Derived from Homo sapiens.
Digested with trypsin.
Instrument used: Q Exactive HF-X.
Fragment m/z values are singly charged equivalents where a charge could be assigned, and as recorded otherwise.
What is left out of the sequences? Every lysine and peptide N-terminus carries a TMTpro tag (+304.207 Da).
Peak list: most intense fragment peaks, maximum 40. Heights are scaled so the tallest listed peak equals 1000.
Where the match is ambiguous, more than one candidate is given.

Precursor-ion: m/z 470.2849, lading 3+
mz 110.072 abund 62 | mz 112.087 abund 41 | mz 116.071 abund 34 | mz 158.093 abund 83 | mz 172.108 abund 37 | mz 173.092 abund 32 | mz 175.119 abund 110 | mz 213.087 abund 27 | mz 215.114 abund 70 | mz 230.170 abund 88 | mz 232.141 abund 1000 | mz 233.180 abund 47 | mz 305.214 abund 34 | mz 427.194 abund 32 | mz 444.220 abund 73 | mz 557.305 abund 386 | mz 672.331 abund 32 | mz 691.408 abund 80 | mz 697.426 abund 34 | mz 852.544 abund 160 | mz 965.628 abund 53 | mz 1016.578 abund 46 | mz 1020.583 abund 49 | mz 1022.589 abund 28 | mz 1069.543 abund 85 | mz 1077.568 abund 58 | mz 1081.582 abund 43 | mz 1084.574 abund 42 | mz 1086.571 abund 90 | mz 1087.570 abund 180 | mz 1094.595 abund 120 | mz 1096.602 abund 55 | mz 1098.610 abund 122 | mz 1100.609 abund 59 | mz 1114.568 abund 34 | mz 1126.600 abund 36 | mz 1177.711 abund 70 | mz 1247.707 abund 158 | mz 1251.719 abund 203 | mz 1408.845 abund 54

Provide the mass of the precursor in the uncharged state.
Neutral mass = 3 × (m/z − 1.00728) = 1407.833 Da.

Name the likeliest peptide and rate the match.
KDLPDGR [high]

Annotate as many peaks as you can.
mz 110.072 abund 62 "unassigned" | mz 112.087 abund 41 "R-NH3 immonium" | mz 116.071 abund 34 "unassigned" | mz 158.093 abund 83 "y_1-NH3" | mz 172.108 abund 37 "unassigned" | mz 173.092 abund 32 "unassigned" | mz 175.119 abund 110 "y_1" | mz 213.087 abund 27 "internal-PD" | mz 215.114 abund 70 "y_2-NH3" | mz 230.170 abund 88 "unassigned" | mz 232.141 abund 1000 "y_2" | mz 233.180 abund 47 "unassigned" | mz 305.214 abund 34 "cleaved tag" | mz 427.194 abund 32 "y_4-NH3" | mz 444.220 abund 73 "y_4" | mz 557.305 abund 386 "y_5" | mz 672.331 abund 32 "y_6" | mz 691.408 abund 80 "unassigned" | mz 697.426 abund 34 "unassigned" | mz 852.544 abund 160 "b_2" | mz 965.628 abund 53 "b_3" | mz 1016.578 abund 46 "unassigned" | mz 1020.583 abund 49 "unassigned" | mz 1022.589 abund 28 "unassigned" | mz 1069.543 abund 85 "unassigned" | mz 1077.568 abund 58 "unassigned" | mz 1081.582 abund 43 "unassigned" | mz 1084.574 abund 42 "unassigned" | mz 1086.571 abund 90 "unassigned" | mz 1087.570 abund 180 "unassigned" | mz 1094.595 abund 120 "unassigned" | mz 1096.602 abund 55 "unassigned" | mz 1098.610 abund 122 "unassigned" | mz 1100.609 abund 59 "unassigned" | mz 1114.568 abund 34 "unassigned" | mz 1126.600 abund 36 "unassigned" | mz 1177.711 abund 70 "b_5" | mz 1247.707 abund 158 "unassigned" | mz 1251.719 abund 203 "unassigned" | mz 1408.845 abund 54 "p"

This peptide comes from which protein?
Titin (TTN, Q8WZ42), residues 25569 to 25575.

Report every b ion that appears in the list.
b2, b3 and b5.

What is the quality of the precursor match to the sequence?
Referenced to the computed m/z of 470.2850, the error is -0.2 ppm.

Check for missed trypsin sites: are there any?
1 missed, following K1.